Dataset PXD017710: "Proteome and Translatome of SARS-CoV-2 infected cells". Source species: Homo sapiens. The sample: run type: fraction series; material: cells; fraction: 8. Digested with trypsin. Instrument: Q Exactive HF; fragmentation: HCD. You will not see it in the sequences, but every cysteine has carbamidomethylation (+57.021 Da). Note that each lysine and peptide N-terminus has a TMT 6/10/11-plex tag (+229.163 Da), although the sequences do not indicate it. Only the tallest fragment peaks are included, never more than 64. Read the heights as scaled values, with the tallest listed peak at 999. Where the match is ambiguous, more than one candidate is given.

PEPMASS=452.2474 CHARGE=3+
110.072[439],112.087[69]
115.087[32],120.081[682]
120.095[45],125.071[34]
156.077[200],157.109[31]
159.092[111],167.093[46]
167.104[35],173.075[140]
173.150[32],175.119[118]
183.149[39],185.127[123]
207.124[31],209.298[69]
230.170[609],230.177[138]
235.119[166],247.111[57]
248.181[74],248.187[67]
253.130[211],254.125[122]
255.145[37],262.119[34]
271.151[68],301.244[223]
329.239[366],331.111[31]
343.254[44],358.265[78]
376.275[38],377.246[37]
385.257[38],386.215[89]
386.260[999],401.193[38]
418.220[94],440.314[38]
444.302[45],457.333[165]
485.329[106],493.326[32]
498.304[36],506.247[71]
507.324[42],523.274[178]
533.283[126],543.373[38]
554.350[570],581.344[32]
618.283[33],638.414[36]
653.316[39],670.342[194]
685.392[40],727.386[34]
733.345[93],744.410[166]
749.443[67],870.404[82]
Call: VGVS[-18.0106]MFNRPH
Conf.: 0.90
Theoretical neutral mass: 1353.7179 Da
Precursor error: +1.8 ppm
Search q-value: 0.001
From protein: Transmembrane protein 14C (TMEM14C, Q9P0S9)
Position in protein: 103-112
Organism: Homo sapiens
Measured neutral mass: 1353.720 Da
Order not fixed by the main ion series: N7-R8
Peak identities:
386.260 b2
120.081 F immonium
230.170 whole tag
554.350 b4
110.072 H immonium
329.239 b1
301.244 a1
253.130 y2
156.077 y1
670.342 y5
523.274 y4
235.119 y2-18
457.333 a3
485.329 b3
418.220 int(FNR)
870.404 y7
358.265 a2
506.247 y4-17
112.087 R-17 immonium
271.151 int(NR)
685.392 b5
653.316 y5-17
401.193 y6^2
262.119 int(FN)